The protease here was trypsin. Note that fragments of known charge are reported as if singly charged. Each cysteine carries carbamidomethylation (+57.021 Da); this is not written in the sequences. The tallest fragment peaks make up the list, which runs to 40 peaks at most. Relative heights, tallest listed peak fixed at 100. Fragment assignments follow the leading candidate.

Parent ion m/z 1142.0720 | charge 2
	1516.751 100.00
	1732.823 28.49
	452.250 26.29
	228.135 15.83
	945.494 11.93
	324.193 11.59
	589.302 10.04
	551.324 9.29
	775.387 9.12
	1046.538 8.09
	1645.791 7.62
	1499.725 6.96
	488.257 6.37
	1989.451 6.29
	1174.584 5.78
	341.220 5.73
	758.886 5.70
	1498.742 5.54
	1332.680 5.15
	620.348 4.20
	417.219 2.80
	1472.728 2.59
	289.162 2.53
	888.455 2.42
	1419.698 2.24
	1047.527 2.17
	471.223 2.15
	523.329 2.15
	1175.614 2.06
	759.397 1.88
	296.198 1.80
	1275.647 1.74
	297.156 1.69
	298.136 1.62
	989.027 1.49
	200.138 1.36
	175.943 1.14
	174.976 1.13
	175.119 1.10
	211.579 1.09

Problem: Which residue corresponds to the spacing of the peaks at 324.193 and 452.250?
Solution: Observed 128.057, residue mass 128.059, matched to glutamine (Q).

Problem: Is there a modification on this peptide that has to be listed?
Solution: Yes. Present: cyclisation to pyroglutamate on the N-terminus.

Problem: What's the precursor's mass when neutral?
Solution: From (m/z − 1.00728) × 2 we get 2282.129 Da.

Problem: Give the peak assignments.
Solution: 175.119 [y1], 289.162 [y2], 417.219 [y3], 488.257 [y4], 589.302 [y5], 775.387 [y6], 888.455 [y7], 945.494 [y8], 1046.538 [y9], 1174.584 [y10], 1275.647 [y11], 1332.680 [y12], 1419.698 [y13], 1516.751 [y14], 758.886 [y14 2+], 1645.791 [y15], 1732.823 [y16], 324.193 [b3], 452.250 [b4], 551.324 [b5], 471.223 [y4-NH3], 1498.742 [y14-H2O], 1499.725 [y14-NH3], 620.348 [b6-H2O], 296.198 [a3], 200.138 [int VQ-CO], 228.135 [int VQ], 341.220 [int IVQ]

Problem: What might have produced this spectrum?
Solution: [-17.0265]-QIVQVSEPSGTQTGLWTAQNR (very high)